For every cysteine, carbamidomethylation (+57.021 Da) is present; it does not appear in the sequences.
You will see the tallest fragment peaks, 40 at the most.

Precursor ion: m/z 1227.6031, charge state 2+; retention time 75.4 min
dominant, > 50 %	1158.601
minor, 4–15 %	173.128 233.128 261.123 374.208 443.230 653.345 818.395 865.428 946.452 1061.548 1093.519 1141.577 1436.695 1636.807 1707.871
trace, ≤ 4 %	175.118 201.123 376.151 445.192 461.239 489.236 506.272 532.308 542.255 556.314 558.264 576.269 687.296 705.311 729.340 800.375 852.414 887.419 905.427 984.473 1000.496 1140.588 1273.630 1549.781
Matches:
1. SLEDPYLSIYDPPVPDFTVMR 0.99
Modifications: none
Chemical formula: C113H168N24O35S
Matched intensity: 86%
From protein: Mannose-6-phosphate isomerase (MPI, A0A6J2B1Z0)
Neutral mass: 2453.192 Da
Matched peaks:
1158.601 y10
865.428 y7
653.345 y5
261.123 internal-PY
374.208 internal-PYL
233.128 internal-PY-CO
1141.577 y10-NH3
1061.548 y9
818.395 b7
1436.695 y12
1636.807 y14
173.128 a2
376.151 internal-DPY
461.239 internal-PYLS
1273.630 y11
201.123 b2
1140.588 y10-H2O
705.311 b6
445.192 b4
905.427 b8
687.296 b6-H2O
175.118 y1
1549.781 y13
542.255 b5
887.419 b8-H2O
506.272 y4
489.236 internal-DPYL
1000.496 b9-H2O
800.375 b7-H2O

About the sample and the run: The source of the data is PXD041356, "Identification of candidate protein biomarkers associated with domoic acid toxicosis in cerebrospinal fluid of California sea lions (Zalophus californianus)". Taxonomy: Zalophus californianus. Proteomics of cerebrospinal fluid from stranded California sea lions to find candidate biomarkers of domoic acid toxicosis. Animals were grouped as acute toxicosis (n=8), chronic toxicosis (n=19) or no toxicosis (n=13), with 40 post-mortem CSF samples analysed label-free. Sample conditions: material: cerebrospinal fluid; setting: stranded animals in rehabilitation, collected post-mortem. The digesting enzyme was trypsin. Instrument of acquisition: Orbitrap Fusion Lumos.